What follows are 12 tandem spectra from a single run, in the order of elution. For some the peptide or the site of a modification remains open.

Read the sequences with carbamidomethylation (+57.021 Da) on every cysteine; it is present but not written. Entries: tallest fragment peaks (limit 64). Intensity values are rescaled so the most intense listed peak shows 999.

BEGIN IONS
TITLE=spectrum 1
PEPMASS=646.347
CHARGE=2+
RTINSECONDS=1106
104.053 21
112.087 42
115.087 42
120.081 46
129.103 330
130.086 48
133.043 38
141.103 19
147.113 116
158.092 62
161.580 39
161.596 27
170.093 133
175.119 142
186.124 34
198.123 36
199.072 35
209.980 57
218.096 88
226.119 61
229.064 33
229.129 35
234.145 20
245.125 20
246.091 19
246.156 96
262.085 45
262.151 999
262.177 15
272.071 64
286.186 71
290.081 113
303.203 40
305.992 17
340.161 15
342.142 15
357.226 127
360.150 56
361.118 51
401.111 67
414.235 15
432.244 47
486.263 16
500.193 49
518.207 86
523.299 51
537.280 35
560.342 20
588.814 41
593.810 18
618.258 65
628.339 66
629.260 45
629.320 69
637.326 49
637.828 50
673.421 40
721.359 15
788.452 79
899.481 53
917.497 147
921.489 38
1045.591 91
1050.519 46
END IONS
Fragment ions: y1 +K 147.11, y3 +GV 303.20, y4 +E 432.24, y5 +K 560.34, y6 +L 673.42, y7 +D 788.45, y8 +E 917.50, y9 +K 1045.59, y9²⁺ 523.30, y10²⁺ +M 588.81, b2 +NM 246.09, b5 +KED 618.26, y1-H2O 129.10, y1-NH3 130.09, y4-H2O 414.24, y8-H2O 899.48, b2-NH3 229.06, a2 218.10, parent-NH3²⁺ 637.33, imm. M 104.05, parent-NH3²⁺ M+1 637.83
Hits:
1) NMKEDLKEGVK isolated at M+1 | high

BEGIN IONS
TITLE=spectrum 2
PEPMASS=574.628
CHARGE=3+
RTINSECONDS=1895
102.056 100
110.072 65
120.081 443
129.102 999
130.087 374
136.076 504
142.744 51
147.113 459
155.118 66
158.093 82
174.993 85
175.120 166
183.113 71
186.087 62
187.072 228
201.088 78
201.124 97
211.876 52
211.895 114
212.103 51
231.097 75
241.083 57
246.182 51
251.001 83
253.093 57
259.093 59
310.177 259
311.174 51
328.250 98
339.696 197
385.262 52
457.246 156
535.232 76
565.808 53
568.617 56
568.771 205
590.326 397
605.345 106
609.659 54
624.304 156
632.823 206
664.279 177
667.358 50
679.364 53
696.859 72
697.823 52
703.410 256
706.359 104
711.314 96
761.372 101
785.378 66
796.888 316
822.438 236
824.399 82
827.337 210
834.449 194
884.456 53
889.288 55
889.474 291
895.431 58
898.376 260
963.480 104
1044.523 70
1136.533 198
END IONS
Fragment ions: y1 +K 147.11, y2 +Y 310.18, y3 +F 457.25, y11²⁺ 696.86, y12²⁺ +E 761.37, y13²⁺ +A 796.89, b11²⁺ 632.82, b12²⁺ +F 706.36, y1-H2O 129.10, y1-NH3 130.09, b2-NH3 183.11, b3-H2O 311.17, b11-NH3²⁺ 624.30, parent-NH3³⁺ 568.62, imm. E 102.06, imm. H 110.07, imm. F 120.08, imm. Y 136.08
Hits:
1) KAELAERDVHDFYK isolated at M+1 | high

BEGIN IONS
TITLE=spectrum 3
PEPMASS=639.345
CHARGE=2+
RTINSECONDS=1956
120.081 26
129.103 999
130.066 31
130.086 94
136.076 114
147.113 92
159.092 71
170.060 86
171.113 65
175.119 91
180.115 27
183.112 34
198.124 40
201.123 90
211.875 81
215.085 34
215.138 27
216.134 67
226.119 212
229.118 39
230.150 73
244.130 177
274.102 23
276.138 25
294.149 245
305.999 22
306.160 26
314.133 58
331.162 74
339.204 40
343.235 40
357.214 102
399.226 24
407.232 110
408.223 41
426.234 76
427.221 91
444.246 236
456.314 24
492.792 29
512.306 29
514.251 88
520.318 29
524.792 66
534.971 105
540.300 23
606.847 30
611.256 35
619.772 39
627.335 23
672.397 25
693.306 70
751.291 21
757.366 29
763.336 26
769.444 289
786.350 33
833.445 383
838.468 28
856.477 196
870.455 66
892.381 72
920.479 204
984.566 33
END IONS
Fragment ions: y1 +K 147.11, y2 +M(ox) 294.15, y3 +I 407.23, y4 +I 520.32, y7 +PSE 833.45, y8 +S 920.48, y9²⁺ +K 524.79, b2 +LD 229.12, b3 +K 357.21, b4 +S 444.25, b8 870.46, y1-H2O 129.10, y1-NH3 130.09, y2-CH4SO 230.15, y2-H2O 276.14, y3-CH4SO 343.24, y6-CH4SO 672.40, y7-CH4SO 769.44, y7-H2O²⁺ 408.22, y8-CH4SO 856.48, y9-CH4SO²⁺ 492.79, b3-H2O 339.20, b4-H2O 426.23, b4-NH3 427.22, b6-NH3²⁺ 306.16, a2 201.12, parent-CH4SO²⁺ 606.85, internal-PSE 314.13, internal-DKS 331.16, internal-PSEII 540.30
Hits:
1) LDKSPSEIIM(ox)K isolated at M+1 | very high

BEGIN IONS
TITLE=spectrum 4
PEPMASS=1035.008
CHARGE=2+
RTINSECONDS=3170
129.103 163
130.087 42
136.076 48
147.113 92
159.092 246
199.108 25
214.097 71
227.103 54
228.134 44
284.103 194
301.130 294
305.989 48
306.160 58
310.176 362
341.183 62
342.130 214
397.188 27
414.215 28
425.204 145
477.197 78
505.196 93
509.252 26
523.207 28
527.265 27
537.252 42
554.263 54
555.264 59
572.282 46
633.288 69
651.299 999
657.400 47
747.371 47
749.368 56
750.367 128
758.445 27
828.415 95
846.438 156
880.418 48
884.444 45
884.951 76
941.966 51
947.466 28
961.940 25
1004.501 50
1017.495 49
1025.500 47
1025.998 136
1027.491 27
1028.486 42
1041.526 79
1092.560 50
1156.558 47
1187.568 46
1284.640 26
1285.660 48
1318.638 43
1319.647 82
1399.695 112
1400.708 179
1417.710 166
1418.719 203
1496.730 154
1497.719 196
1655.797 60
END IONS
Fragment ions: y1 +K 147.11, y2 +Y 310.18, y3 +D 425.20, y5 +PE 651.30, y6 +V 750.37, y8 +YK 1041.53, y9 +D 1156.56, y10 +K 1284.64, y12 +PD 1496.73, y15²⁺ +LGT 884.44, b2 +WN 301.13, b3 +L 414.22, b5 +GT 572.28, b9 1027.49, b11 +YK 1318.64, b12 +V 1417.71, y1-H2O 129.10, y1-NH3 130.09, y5-H2O 633.29, b2-NH3 284.10, b3-NH3 397.19, b13-NH3²⁺ 749.37, parent-H2O²⁺ 1025.50, parent-NH3²⁺ 1026.00, internal-TP 199.11, internal-PE 227.10, internal-NL 228.13, internal-PDK 341.18, internal-PED 342.13, internal-PEDY 505.20, internal-PDKDYK 747.37, imm. Y 136.08, imm. W 159.09, y15²⁺ M+1 884.95, b9 M+1 1028.49, b11 M+1 1319.65, b12 M+1 1418.72
Hits:
1) WNLGTPDKDYKVPEDYK isolated at M+1 | very high

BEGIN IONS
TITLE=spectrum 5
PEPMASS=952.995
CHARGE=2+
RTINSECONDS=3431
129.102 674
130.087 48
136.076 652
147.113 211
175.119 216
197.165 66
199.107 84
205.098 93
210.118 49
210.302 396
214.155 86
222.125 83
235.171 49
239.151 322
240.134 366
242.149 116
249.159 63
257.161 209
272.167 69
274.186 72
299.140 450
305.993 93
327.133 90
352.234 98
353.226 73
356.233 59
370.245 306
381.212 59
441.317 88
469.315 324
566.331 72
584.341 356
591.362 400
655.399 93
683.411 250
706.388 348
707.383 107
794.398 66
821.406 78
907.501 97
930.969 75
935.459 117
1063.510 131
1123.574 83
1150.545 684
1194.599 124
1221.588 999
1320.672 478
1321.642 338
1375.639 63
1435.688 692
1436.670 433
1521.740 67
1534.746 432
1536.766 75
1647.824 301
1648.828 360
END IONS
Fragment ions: y1 +R 175.12, y2 +V 274.19, y5 +FAV 591.36, y6 +D 706.39, y7 +D 821.41, y8 +N 935.46, y9 +Q 1063.51, y10 +S 1150.55, y11 +A 1221.59, y12 +V 1320.67, y13 +D 1435.69, y14 +V 1534.75, y15 +I 1647.82, b2 +KQ 257.16, b3 +I 370.25, b4 +V 469.32, b5 +D 584.34, b6 +V 683.41, y3-NH3 356.23, b2-H2O 239.15, b2-NH3 240.13, b3-H2O 352.23, b5-H2O 566.33, a4 441.32, internal-QI-CO 214.16, internal-QI 242.15, y15 M+1 1648.83
Hits:
1) KQIVDVASQNDDFAVVR isolated at M+1 | very high

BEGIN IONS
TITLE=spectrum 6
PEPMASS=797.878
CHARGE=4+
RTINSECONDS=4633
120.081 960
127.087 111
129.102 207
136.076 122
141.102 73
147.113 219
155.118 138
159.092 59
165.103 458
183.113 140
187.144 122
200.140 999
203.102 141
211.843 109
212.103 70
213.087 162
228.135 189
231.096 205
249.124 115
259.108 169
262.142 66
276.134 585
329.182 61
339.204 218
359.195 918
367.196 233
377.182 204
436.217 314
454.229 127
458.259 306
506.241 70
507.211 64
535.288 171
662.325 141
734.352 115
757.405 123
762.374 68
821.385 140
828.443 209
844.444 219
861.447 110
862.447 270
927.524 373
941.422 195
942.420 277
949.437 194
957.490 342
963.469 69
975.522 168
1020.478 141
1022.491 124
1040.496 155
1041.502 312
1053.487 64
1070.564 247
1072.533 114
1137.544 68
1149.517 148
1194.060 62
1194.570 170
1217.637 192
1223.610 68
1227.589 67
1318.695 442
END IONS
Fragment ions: y1 +K 147.11, y6 734.35, y7 +S 821.39, y9 +GA 949.44, y10 +A 1020.48, y11 +E 1149.52, y19²⁺ 1072.53, y21²⁺ +N(deam)E 1194.57, b2 +NI 228.14, b3 +T 329.18, y1-H2O 129.10, y17-H2O²⁺ 963.47, b11-H2O 1227.59, a2 200.14, imm. F 120.08
Hits:
1) NITEETLN(deam)ETVEFKDFKEAGASGIEQCK | low
2) NITEETLNETVEFKDFKEAGASGIEQCK isolated at M+1 | very low
A deamidated peptide is hard to tell from a heavier isotope of the unmodified one.

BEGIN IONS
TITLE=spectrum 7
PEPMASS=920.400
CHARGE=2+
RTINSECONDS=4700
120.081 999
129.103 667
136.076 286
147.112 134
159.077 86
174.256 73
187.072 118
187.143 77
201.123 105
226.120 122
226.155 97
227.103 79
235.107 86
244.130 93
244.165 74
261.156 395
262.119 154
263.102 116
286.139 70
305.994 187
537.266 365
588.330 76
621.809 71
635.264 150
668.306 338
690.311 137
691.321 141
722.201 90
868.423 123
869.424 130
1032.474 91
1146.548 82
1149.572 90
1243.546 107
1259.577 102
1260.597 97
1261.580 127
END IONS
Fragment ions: y1 +K 147.11, y2 +N 261.16, y4 +FE 537.27, y5 +M 668.31, y7 +SI 868.42, y10 +NNY 1259.58, b2 +GE 187.07, y1-H2O 129.10, y2-NH3 244.13, a2 159.08, internal-SI 201.12, internal-FN 262.12, imm. F 120.08, imm. Y 136.08, y7 M+1 869.42
Hits:
1) GEFNMNNYSIMFENK isolated at M+2 | very high

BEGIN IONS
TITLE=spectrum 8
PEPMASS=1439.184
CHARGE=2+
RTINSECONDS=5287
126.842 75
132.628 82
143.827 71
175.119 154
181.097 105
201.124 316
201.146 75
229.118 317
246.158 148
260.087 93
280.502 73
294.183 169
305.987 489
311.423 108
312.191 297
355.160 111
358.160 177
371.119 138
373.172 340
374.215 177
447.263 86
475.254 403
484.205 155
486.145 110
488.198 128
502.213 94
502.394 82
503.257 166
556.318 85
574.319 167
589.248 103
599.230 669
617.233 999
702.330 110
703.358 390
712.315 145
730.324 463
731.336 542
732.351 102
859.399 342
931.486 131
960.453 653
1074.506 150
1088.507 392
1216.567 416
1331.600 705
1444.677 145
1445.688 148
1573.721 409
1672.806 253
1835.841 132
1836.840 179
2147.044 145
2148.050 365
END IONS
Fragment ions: y1 +R 175.12, y2 +A 246.16, y3 +Q 374.22, y4 +E 503.26, y6 +NN 731.34, y7 +Q 859.40, y8 +T 960.45, y9 +Q 1088.51, y10 +Q 1216.57, y11 +D 1331.60, y12 +I 1444.68, y13 +E 1573.72, y14 +V 1672.81, y15 +Y 1835.84, y18 +PTL 2147.04, b2 +DI 229.12, b3 +E 358.16, b6 +DSG 617.23, b7 +I 730.32, b6-H2O 599.23, b7-H2O 712.32, a2 201.12, a6 589.25, a7 702.33, internal-DSG 260.09, internal-IPT-H2O 294.18, internal-IPT 312.19, internal-DSGI 373.17, internal-PTLY 475.25, internal-PTLYV 574.32, y12 M+1 1445.69, y15 M+1 1836.84, y18 M+1 2148.05
Hits:
1) DIEDSGIPTLYVEIDQQTQNNEQAR isolated at M+1 | very high

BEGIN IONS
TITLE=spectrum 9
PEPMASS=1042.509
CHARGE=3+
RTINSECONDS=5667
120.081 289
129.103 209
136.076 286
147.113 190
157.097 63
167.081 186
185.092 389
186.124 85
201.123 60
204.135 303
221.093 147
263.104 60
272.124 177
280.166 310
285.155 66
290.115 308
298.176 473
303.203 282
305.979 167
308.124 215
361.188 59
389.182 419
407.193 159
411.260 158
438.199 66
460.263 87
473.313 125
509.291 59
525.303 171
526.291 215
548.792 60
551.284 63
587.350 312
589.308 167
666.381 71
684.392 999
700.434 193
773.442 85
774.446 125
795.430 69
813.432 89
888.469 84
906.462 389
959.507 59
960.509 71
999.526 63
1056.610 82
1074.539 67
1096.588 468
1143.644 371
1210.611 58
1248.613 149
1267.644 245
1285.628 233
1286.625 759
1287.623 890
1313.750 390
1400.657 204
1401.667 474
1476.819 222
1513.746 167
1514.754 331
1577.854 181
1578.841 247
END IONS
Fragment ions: y1 +K 147.11, y5 587.35, y6 +P 684.39, y7 +E 813.43, y9 +SV 999.53, y10 +P 1096.59, y10²⁺ 548.79, y11 +N 1210.61, y12 +G 1267.64, b8 906.46, b11 +ENV 1248.61, y1-H2O 129.10, y6-H2O 666.38, y7-H2O 795.43, internal-IGN 285.16, internal-NVF 361.19, imm. F 120.08, imm. Y 136.08
Hits:
1) KLSDIYGEENVFDFSIGNPSVEPPETIK isolated at M+1 | moderate
2) KLSDIYGEEN(deam)VFDFSIGNPSVEPPETIK | very low
3) KLSDIYGEENVFDFSIGN(deam)PSVEPPETIK | very low
A deamidated peptide is hard to tell from a heavier isotope of the unmodified one.

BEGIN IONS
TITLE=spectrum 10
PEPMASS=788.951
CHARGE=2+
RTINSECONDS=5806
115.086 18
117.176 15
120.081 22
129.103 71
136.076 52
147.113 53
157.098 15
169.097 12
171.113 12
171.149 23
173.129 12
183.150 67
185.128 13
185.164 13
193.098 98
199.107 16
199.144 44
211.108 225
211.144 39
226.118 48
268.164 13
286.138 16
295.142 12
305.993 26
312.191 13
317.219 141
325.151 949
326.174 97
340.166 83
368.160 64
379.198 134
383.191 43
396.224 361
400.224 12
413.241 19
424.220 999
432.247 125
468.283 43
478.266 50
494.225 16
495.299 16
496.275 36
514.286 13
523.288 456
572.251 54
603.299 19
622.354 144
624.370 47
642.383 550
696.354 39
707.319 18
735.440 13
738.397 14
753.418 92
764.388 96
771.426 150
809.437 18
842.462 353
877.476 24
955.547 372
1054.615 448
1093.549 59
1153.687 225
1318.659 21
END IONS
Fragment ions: y1 +K 147.11, y3 +GL 317.22, y4 +D 432.25, y6 +PI 642.38, y7 +E 771.43, y8 +A 842.46, y9 +I 955.55, y10 +V 1054.62, y11 +V 1153.69, b2 +LN(-nh3) 211.11, b3 +N 325.15, b4 +V 424.22, b5 +V 523.29, b6 +V 622.35, b7 +I 735.44, y1-H2O 129.10, y6-H2O 624.37, y7-H2O 753.42, b2-H2O 193.10, a4 396.22, internal-GL 171.11, internal-VV-CO 171.15, internal-PI-CO 183.15, internal-IA 185.13, internal-VV 199.14, internal-PI 211.14, internal-IDG 286.14, internal-PID 326.17, internal-PIDG 383.19, internal-VIAE 413.24, internal-PIDGL 496.28
Hits:
1) LN(-nh3)NVVVIAEPIDGLK | moderate
2) LNN(-nh3)VVVIAEPIDGLK | very low
The peaks do not settle the modification site.

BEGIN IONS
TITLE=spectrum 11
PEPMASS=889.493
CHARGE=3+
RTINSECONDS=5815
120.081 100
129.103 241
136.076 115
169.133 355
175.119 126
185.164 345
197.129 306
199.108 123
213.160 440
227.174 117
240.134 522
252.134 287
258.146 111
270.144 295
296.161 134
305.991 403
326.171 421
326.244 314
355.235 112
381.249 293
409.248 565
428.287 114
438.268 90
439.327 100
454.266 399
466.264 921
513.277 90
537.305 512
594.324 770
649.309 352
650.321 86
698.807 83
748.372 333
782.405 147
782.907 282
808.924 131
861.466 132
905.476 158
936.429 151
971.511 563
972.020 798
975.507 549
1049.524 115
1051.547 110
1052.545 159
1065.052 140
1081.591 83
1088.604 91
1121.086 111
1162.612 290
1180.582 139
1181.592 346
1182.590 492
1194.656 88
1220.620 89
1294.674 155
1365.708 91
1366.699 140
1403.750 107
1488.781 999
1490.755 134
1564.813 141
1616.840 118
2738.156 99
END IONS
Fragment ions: y1 +R 175.12, y6 649.31, y7 +V 748.37, y8 +I 861.47, y9 +N 975.51, y10 +I 1088.60, y14 1488.78, y15 +K 1616.84, y15²⁺ 808.92, y18²⁺ +PVE 971.51, b3-NH3 296.16, b4-NH3 409.25, b5-NH3 466.26, b6-NH3 537.31, b7-NH3 594.32, internal-SGL-H2O 240.13, internal-SGL 258.15, internal-PVE 326.17, internal-IALG 355.24, internal-PVEK 454.27, y18²⁺ M+1 972.02
Hits:
1) QIALGAGIPVEKPAMTINIVCGSGLR isolated at M+1 | high

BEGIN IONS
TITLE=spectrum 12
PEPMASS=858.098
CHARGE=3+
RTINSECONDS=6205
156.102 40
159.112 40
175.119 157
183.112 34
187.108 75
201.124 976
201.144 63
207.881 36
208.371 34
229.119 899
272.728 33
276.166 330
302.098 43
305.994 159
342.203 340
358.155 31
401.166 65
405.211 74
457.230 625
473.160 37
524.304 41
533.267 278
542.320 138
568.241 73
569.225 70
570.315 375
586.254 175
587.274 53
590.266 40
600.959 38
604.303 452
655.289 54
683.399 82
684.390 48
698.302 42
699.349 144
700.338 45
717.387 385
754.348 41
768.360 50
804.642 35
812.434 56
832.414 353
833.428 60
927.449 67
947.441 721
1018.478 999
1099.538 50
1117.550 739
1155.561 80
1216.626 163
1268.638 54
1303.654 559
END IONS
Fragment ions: y1 +R 175.12, y2 +T 276.17, y3 +E 405.21, y4 +Q 533.27, y5 +A 604.30, y6 +L 717.39, y7 +D 832.41, y8 +D 947.44, y9 +A 1018.48, y10 +V 1117.55, y11 +V 1216.63, y12 +S 1303.65, b2 +DI 229.12, b3 +L 342.20, b4 +D 457.23, b5 +I 570.32, b6 +L 683.40, b7 +E 812.43, b10 +DNN 1155.56, b11 +I 1268.64, y5-NH3 587.27, y10-H2O 1099.54, a2 201.12, a5 542.32, internal-SV-CO 159.11, internal-SV 187.11, internal-ADD 302.10, internal-VADD 401.17, internal-EDNN 473.16
Hits:
1) DILDILEDNNISVVADDLAQETR isolated at M+1 | very high

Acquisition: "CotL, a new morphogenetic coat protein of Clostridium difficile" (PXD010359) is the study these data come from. The sample under study is from Clostridioides difficile 630. Recorded for this sample: strain: 630; material: spores; extract: total spore proteins, urea 8 M. The digest was prepared with trypsin. Instrument: Q Exactive HF; fragmentation: HCD.